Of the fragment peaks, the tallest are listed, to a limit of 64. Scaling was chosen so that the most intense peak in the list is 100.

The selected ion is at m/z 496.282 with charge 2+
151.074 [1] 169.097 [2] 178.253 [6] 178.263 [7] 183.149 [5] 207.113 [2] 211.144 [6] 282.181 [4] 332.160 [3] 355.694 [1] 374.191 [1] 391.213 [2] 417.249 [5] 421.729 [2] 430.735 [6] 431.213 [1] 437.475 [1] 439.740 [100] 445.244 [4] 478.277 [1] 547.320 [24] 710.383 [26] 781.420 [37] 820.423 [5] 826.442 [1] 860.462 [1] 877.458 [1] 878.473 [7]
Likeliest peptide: LPAYGRTTL
Confidence: 99%
Mods: none; Matched intensity: 89%; Bonds covered: 5 of 8; Species: Homo sapiens
What each peak is:
- 439.740: y8 2+
- 781.420: y7
- 710.383: y6
- 547.320: y5
- 878.473: y8
- 430.735: b8 2+
- 211.144: b2
- 417.249: a4
- 183.149: a2
- 282.181: b3
- 445.244: b4
- 332.160: internal PAY
- 391.213: y7 2+
- 421.729: b8-H2O 2+
- 169.097: internal PA
- 860.462: b8
- 355.694: y6 2+

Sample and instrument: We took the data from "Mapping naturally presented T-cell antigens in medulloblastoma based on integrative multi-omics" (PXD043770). Species of origin: Homo sapiens. The sample: material: brain tumor tissue; clinical group: medulloblastoma; extract: HLA class I immunoprecipitation (W6/32). No protease step here; the peptides were measured undigested. Measured on Orbitrap Fusion Lumos (CID).